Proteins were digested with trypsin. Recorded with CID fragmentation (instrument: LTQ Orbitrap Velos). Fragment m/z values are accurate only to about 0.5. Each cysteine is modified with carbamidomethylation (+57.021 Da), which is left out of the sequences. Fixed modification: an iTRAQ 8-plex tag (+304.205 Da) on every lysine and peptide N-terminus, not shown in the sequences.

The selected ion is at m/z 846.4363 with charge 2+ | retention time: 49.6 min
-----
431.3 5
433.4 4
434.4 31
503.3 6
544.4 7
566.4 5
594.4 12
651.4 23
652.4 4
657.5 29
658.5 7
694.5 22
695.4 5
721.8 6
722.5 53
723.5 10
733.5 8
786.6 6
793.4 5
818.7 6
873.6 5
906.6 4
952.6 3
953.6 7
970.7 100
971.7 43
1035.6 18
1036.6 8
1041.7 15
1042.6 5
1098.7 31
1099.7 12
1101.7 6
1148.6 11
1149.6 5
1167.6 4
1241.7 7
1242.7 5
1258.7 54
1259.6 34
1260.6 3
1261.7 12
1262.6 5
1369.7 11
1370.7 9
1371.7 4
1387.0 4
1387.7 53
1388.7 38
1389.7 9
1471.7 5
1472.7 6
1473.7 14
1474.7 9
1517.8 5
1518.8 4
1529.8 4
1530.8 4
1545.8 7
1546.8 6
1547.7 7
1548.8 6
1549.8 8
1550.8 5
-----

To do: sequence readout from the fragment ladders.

Precursor m/z 846.4363, charge 2+, neutral mass 1690.858 Da.

The y ions, taken from the C-terminus, build up from water plus a proton (19.018):
y(n) 431.3: +412.3 = a stretch that the mass alone does not identify
y(n) 544.4: +113.1 = L/I
y(n) 657.5: +113.1 = L/I
y(n) 786.6: +129.1 = E
y(n) 873.6: +87.0 = S
y(n) 970.7: +97.1 = P
y(n) 1041.7: +71.0 = A
y(n) 1098.7: +57.0 = G
y(n) 1258.7: +160.0 = C(+57.02)
Going from the last y ion to the whole peptide (MH+): 433.2 = E with the terminal +304.21

With a proton (1.007) as the starting point, the b ladder from the N-terminus reads:
b1 434.4: +433.4 = E with the terminal +304.21
b2 594.4: +160.0 = C(+57.02)
b3 651.4: +57.0 = G
b4 722.5: +71.1 = A
b6 906.6: +184.1 = possibly A + L/I, or P + S
b7 1035.6: +129.0 = E
b8 1148.6: +113.0 = L/I
b9 1261.7: +113.1 = L/I
b11 1517.8: +256.1 = perhaps Q + Q
The whole peptide (MH+ - H2O) lies 156.1 above the last b ion, matching R

Partial sequence: ECGAPSELL(256.1 Da)R. I and L are not distinguished.

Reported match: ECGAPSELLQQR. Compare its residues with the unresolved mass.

256.1: QQ, 256.117 by calculation
The whole peptide comes to 1690.862 Da, against 1690.858 measured.

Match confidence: 99%
Interpreted peaks: 431.3 (y3) | 544.4 (y4) | 657.5 (y5) | 786.6 (y6) | 873.6 (y7) | 970.7 (y8) | 1041.7 (y9) | 1098.7 (y10) | 1258.7 (y11) | 434.4 (b1) | 594.4 (b2) | 651.4 (b3) | 722.5 (b4) | 906.6 (b6) | 1035.6 (b7) | 1148.6 (b8) | 1261.7 (b9) | 1517.8 (b11) | 952.6 (y8-H2O) | 953.6 (y8-NH3) | 1241.7 (y11-NH3) | 566.4 (a2) | 694.5 (a4) | 652.4 (b3 isotope) | 658.5 (y5 isotope) | 723.5 (b4 isotope) | 971.7 (y8 isotope) | 1036.6 (b7 isotope) | 1042.6 (y9 isotope) | 1099.7 (y10 isotope) | 1149.6 (b8 isotope) | 1242.7 (y11-NH3 isotope) | 1259.6 (y11 isotope) | 1262.6 (b9 isotope) | 1518.8 (b11 isotope)